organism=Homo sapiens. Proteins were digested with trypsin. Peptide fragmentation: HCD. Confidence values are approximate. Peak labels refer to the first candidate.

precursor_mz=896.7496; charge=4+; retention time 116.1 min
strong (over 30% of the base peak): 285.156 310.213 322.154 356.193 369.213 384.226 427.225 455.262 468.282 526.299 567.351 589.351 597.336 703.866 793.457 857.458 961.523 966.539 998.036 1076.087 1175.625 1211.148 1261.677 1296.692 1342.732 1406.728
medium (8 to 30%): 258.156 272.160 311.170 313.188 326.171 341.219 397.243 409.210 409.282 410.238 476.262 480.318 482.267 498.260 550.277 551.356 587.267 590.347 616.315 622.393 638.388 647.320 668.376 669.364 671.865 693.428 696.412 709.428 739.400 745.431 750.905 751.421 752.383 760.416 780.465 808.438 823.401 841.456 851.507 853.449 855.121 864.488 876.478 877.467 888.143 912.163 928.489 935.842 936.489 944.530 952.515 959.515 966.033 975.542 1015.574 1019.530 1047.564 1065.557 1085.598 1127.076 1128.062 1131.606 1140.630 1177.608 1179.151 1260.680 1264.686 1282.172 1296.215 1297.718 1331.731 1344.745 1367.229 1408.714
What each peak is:
998.04  y17(2+)
857.46  y7
703.87  y12(2+)
1406.73  y12
468.28  b5
322.15  y2
310.21  int. PLV
1211.15  y22(2+)
1342.73  y12-CH4SO
1076.09  y19(2+)
1175.63  y21(2+)
356.19  int. AQGV
369.21  b4
285.16  int. QGV
567.35  b6
793.46  y7-CH4SO
966.54  y17-CH4SO(2+) 13C
258.16  y2-CH4SO
1260.68  y23(2+)
928.49  y8
671.87  y12-CH4SO(2+)
638.39  b7
780.47  b9
313.19  int. VAAA
647.32  y5
341.22  a4
1131.61  y20-NH3(2+)
709.43  b8
1179.15  y22-CH4SO(2+)
1015.57  y18-CH4SO(2+)
480.32  int. PLVVA
1331.73  y25(2+)
1296.22  y24(2+)
851.51  b10
551.36  int. PLVVAA
966.03  y17-CH4SO(2+)
409.28  int. PLVV
476.26  int. PQHL
760.42  y6
876.48  y15-H2O(2+)
1047.56  y18(2+)
1065.56  y9
808.44  y14-NH3(2+)
888.14  y25(3+)
550.28  int. PPFHA
326.17  int. PID
397.24  int. SPLV
1367.23  y26(2+)
Suggested sequence: ASPLVVAAAAAAAVAAQGVPQHLLPPFHAPLPIDM[+15.9949]R
Reliability: confident
Mods: oxidation on M35
Formula: C164H263N45O43S
Calculated monoisotopic mass: 3582.9497 Da
Bond coverage: 22 of 35
Protein's organism: Homo sapiens
Measured neutral mass: 3582.969 Da
Order not fixed by the main ion series: A1-L4, A16-Q17, P20-L24, P25-F27, P32-D34, M35-R36